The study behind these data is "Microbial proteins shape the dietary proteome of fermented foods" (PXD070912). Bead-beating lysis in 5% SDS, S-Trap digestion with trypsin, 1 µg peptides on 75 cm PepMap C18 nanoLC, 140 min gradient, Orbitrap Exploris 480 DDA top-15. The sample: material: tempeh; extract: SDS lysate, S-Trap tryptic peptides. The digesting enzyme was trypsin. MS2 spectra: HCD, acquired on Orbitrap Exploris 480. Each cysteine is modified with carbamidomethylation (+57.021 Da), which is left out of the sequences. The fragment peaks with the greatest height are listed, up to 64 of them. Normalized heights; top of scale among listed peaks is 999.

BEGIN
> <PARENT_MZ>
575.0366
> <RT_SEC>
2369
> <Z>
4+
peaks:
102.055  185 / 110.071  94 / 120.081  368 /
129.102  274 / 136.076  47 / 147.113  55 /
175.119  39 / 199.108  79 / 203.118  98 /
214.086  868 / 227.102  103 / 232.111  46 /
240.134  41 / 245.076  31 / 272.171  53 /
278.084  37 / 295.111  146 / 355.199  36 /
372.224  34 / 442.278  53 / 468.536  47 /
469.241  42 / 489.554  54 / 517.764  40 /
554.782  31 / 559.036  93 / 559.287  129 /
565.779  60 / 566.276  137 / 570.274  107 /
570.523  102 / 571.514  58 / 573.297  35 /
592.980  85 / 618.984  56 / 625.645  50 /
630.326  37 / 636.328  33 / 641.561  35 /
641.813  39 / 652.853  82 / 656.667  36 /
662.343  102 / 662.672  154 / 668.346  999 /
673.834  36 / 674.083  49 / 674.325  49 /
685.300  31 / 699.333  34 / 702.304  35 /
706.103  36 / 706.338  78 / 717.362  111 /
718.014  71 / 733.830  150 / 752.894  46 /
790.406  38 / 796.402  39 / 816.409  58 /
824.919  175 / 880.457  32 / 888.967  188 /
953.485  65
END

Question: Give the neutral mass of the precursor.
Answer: The value is 2296.117 Da, the product of (m/z − 1.00728) and 4.

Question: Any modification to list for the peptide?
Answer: Yes. Modification list: oxidation on M2.

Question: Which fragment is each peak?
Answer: 147.113 y1 | 372.224 y3 | 442.278 y7++ | 652.853 y10++ | 752.894 y12++ | 796.402 y13++ | 824.919 y14++ | 888.967 y15++ | 592.980 y15+++ | 953.485 y16++ | 668.346 y17+++ | 295.111 b2 | 129.102 y1-H2O | 355.199 y3-NH3 | 469.241 y4-NH3 | 816.409 y14-NH3++ | 880.457 y15-NH3++ | 559.036 p-CH4SO++++ | 199.108 int. PE-CO | 227.102 int. PE | 102.055 E immonium | 120.081 F immonium | 136.076 Y immonium | 559.287 p-CH4SO++++ isotope

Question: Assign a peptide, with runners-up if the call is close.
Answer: FM(+15.99)PEKGSAEYEELRKNPQK, probability 99%

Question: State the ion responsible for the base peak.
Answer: The m/z 668.346 peak is y17+++, meaning the last 17 residues (PEKGSAEYEELRKNPQK), charge 3+.

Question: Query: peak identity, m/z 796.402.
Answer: The signal at m/z 796.402 is annotated y13++: the last 13 residues (SAEYEELRKNPQK), charge 2+.

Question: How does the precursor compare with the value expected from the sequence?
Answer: The computed m/z is 575.0362; the error is therefore +0.7 ppm.

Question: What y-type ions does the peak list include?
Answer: y1, y3, y7, y10, y12, y13, y14, y15, y16 and y17.